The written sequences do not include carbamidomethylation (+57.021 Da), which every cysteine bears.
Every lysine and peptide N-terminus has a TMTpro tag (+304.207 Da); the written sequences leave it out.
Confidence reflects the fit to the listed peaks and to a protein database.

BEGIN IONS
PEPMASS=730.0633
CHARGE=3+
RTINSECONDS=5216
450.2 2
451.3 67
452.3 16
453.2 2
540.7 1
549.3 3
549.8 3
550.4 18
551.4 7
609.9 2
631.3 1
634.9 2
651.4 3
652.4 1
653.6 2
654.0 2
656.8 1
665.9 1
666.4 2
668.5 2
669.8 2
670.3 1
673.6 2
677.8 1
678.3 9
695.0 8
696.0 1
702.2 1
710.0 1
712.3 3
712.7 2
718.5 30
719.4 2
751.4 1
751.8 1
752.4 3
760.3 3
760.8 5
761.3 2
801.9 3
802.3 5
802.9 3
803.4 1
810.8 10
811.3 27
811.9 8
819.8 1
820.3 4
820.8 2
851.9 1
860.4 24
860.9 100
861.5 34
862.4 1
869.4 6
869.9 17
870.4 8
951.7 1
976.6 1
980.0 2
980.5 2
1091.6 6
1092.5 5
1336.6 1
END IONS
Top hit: VWDEAADPFTTTVK, 99%
Modifications: only the fixed ones; Elemental formula: C88[13C]14H156N18[15N]4O30; Calculated monoisotopic mass: 2187.1709 Da; Share of listed intensity explained: 60%; Bonds covered: 6 of 13; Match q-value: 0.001; Stretches of unproven order: V1-E4, A5-D7, P8-T10
Labelled peaks: y(1) (451.3); y(2) (550.4); y(3) (651.4); y(4) (752.4); y(7)(2+) (549.3); y(10)(2+) (678.3); b(7) (1091.6); b(10)(2+) (718.5); b(13)(2+) (869.9); b(12)-H2O(2+) (810.8); b(13)-H2O(2+) (860.9); y(1) isotope (452.3); y(2) isotope (551.4); y(3) isotope (652.4); b(7) isotope (1092.5)

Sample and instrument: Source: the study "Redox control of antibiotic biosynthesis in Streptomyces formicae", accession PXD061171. In terms of species, the sample is from Streptomyces formicae. Sample conditions: material: whole-cell biomass; medium: SFM agar; time: 5 days growth. Cleaved with trypsin. Recorded with CID fragmentation (instrument: Orbitrap Eclipse). Fragment masses are of low resolution, good to about 0.5 m/z.